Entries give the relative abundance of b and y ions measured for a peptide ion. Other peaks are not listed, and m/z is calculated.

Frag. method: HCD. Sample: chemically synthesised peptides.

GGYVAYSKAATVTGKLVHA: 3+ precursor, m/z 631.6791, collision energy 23
m/z:227.114; intensity:190; ann:y2
m/z:278.114; intensity:519; ann:b3
m/z:312.695; intensity:40; ann:y6++
m/z:326.182; intensity:30; ann:y3
m/z:363.219; intensity:200; ann:y7++
m/z:377.182; intensity:280; ann:b4
m/z:412.753; intensity:100; ann:y8++
m/z:439.266; intensity:50; ann:y4
m/z:448.219; intensity:240; ann:b5
m/z:449.227; intensity:50; ann:b9++
m/z:463.277; intensity:90; ann:y9++
m/z:484.745; intensity:40; ann:b10++
m/z:498.795; intensity:40; ann:y10++
m/z:534.314; intensity:60; ann:y11++
m/z:535.269; intensity:80; ann:b11++
m/z:567.361; intensity:30; ann:y5
m/z:584.803; intensity:50; ann:b12++
m/z:598.362; intensity:100; ann:y12++
m/z:611.282; intensity:80; ann:b6
m/z:624.383; intensity:230; ann:y6
m/z:635.327; intensity:90; ann:b13++
m/z:641.878; intensity:310; ann:y13++
m/z:698.314; intensity:10; ann:b7
m/z:723.409; intensity:599; ann:y14++
m/z:725.430; intensity:300; ann:y7
m/z:758.928; intensity:999; ann:y15++
m/z:784.428; intensity:50; ann:b16++
m/z:808.462; intensity:240; ann:y16++
m/z:824.499; intensity:60; ann:y8
m/z:833.962; intensity:110; ann:b17++
m/z:889.994; intensity:20; ann:y17++
m/z:897.446; intensity:20; ann:b9
m/z:968.484; intensity:40; ann:b10
m/z:996.584; intensity:10; ann:y10
m/z:1069.531; intensity:70; ann:b11
m/z:1168.600; intensity:30; ann:b12

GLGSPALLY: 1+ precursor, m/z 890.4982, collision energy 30
m/z:171.113; intensity:103; ann:b2
m/z:228.134; intensity:92; ann:b3
m/z:315.166; intensity:333; ann:b4
m/z:483.256; intensity:746; ann:b6
m/z:576.339; intensity:964; ann:y5
m/z:596.340; intensity:999; ann:b7
m/z:709.424; intensity:448; ann:b8

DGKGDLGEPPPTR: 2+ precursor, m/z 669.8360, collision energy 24
m/z:175.119; intensity:20; ann:y1
m/z:301.151; intensity:70; ann:b3
m/z:358.172; intensity:50; ann:b4
m/z:470.272; intensity:70; ann:y4
m/z:473.199; intensity:140; ann:b5
m/z:567.325; intensity:999; ann:y5
m/z:583.812; intensity:160; ann:y11++
m/z:586.283; intensity:190; ann:b6
m/z:612.323; intensity:450; ann:y12++
m/z:643.305; intensity:40; ann:b7
m/z:696.367; intensity:80; ann:y6
m/z:753.389; intensity:320; ann:y7
m/z:772.347; intensity:629; ann:b8
m/z:866.473; intensity:140; ann:y8
m/z:869.400; intensity:40; ann:b9
m/z:981.500; intensity:60; ann:y9
m/z:1038.521; intensity:300; ann:y10

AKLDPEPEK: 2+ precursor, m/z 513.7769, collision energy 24
m/z:147.113; intensity:80; ann:y1
m/z:200.139; intensity:480; ann:b2
m/z:313.223; intensity:100; ann:b3
m/z:373.208; intensity:260; ann:y3
m/z:428.250; intensity:490; ann:b4
m/z:478.258; intensity:160; ann:y8++
m/z:599.304; intensity:859; ann:y5
m/z:654.346; intensity:140; ann:b6
m/z:714.330; intensity:320; ann:y6
m/z:827.415; intensity:999; ann:y7
m/z:880.441; intensity:100; ann:b8

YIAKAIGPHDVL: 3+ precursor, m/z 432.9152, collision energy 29
m/z:132.102; intensity:559; ann:y1
m/z:231.170; intensity:130; ann:y2
m/z:277.155; intensity:370; ann:b2
m/z:348.192; intensity:70; ann:b3
m/z:407.745; intensity:20; ann:b8++
m/z:475.277; intensity:160; ann:y9++
m/z:476.274; intensity:190; ann:b9++
m/z:483.256; intensity:110; ann:y4
m/z:510.795; intensity:420; ann:y10++
m/z:533.788; intensity:999; ann:b10++
m/z:547.324; intensity:90; ann:b5
m/z:567.338; intensity:150; ann:y11++
m/z:580.309; intensity:120; ann:y5
m/z:583.322; intensity:60; ann:b11++
m/z:637.330; intensity:370; ann:y6
m/z:660.408; intensity:50; ann:b6
m/z:717.429; intensity:60; ann:b7
m/z:750.414; intensity:150; ann:y7
m/z:821.452; intensity:370; ann:y8
m/z:949.547; intensity:50; ann:y9
m/z:1020.584; intensity:30; ann:y10

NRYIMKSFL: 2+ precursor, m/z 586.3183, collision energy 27
m/z:132.102; intensity:80; ann:y1
m/z:271.151; intensity:100; ann:b2
m/z:279.170; intensity:370; ann:y2
m/z:366.202; intensity:120; ann:y3
m/z:447.237; intensity:440; ann:b7++
m/z:494.297; intensity:100; ann:y4
m/z:520.771; intensity:480; ann:b8++
m/z:547.299; intensity:310; ann:b4
m/z:625.338; intensity:110; ann:y5
m/z:678.339; intensity:699; ann:b5
m/z:806.434; intensity:999; ann:b6
m/z:893.466; intensity:320; ann:b7